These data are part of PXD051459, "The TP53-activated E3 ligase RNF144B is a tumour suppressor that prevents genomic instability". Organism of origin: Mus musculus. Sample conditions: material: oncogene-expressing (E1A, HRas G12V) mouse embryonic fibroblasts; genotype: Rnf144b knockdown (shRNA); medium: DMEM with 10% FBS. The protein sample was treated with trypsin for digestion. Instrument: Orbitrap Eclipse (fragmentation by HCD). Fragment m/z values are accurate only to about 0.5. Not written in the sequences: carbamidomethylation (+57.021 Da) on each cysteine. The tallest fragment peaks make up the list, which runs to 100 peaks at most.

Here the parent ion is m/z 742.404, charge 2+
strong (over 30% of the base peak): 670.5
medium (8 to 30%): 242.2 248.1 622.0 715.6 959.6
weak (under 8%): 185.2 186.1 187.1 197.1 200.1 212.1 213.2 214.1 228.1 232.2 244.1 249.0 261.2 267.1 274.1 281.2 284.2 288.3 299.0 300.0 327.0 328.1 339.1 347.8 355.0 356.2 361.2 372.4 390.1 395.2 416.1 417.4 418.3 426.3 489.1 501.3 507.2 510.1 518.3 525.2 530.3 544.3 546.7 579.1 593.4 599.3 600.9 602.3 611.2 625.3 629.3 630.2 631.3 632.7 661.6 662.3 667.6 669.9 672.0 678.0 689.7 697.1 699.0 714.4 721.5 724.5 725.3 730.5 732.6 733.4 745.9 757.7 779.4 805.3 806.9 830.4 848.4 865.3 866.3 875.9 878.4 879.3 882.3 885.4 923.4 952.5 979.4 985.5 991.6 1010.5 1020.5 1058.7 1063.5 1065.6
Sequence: SGPPSVEDLQILTK (confidence 0.99)
Modifications: none; Chemical formula: C65H110N16O23; Matched intensity: 35%; Backbone bonds with an ion: 9 of 13; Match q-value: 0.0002; Source protein: Fasciculation and elongation protein zeta-2 (Fez2, Q6TYB5); Residues: 308-321
Fragment ions: 248.1 y2; 361.2 y3; 715.6 y6; 959.6 y8; 1058.7 y9; 622.0 y11++; 670.5 y12++; 242.2 b3; 339.1 b4; 426.3 b5; 1010.5 b10